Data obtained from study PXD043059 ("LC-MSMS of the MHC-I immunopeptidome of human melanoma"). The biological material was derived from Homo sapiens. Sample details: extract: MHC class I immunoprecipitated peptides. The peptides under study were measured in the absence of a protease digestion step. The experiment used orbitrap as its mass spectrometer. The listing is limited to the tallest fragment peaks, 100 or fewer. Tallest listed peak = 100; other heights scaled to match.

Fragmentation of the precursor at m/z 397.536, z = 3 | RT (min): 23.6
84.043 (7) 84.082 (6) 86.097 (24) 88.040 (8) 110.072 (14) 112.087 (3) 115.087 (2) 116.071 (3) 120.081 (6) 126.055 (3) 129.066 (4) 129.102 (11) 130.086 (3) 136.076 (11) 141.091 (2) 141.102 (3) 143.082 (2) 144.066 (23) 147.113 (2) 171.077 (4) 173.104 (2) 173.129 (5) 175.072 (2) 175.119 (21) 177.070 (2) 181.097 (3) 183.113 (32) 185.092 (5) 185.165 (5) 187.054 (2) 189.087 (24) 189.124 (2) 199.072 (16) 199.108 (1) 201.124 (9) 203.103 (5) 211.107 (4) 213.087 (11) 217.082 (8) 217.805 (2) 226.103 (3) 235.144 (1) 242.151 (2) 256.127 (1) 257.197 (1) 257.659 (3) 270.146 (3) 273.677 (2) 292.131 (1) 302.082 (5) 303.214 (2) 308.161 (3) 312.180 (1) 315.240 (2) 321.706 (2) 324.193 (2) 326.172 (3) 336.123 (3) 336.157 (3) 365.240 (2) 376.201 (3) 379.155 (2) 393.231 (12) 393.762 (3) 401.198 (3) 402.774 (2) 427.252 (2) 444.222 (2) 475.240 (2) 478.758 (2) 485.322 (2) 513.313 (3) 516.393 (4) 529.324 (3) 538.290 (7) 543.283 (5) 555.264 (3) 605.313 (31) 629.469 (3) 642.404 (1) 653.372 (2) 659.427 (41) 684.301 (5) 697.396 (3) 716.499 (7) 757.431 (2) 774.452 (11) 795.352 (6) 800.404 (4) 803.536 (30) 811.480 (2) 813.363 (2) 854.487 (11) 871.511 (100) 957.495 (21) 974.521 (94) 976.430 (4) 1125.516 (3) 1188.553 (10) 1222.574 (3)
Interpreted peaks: 175.12 (y1) | 303.21 (y2) | 273.68 (y4^2) | 659.43 (y5) | 774.45 (y6) | 871.51 (y7) | 974.52 (y8) | 538.29 (y9^2) | 217.08 (b2) | 529.32 (y4-NH3) | 642.40 (y5-NH3) | 321.71 (y5-NH3^2) | 757.43 (y6-NH3) | 854.49 (y7-NH3) | 427.25 (y7-H2O^2) | 957.50 (y8-NH3) | 478.76 (y8-H2O^2) | 199.07 (b2-H2O) | 302.08 (b3-H2O) | 88.04 (a1) | 189.09 (a2) | 173.13 (int IS-CO) | 183.11 (int IS-H2O) | 185.09 (int PD-CO) | 201.12 (int IS) | 213.09 (int PD) | 326.17 (int PDI) | 485.32 (int ISRK) | 697.40 (int PDISRK) | 84.08 (imm. K-NH3) | 86.10 (imm. L/I) | 112.09 (imm. R-NH3)
Proposed sequence: DTCPDISRKR (0.99)
Modifications: none
Formula: C47H83N17O17S
Monoisotopic mass: 1189.5874 Da
Share of listed intensity explained: 61%
Bonds covered: 8 of 9
Protein: Forkhead box protein J2 (FOXJ2, Q9P0K8)
Location: 143-152
Taxon: Homo sapiens
Measured neutral mass: 1189.586 Da
Order taken from the database: S7-R8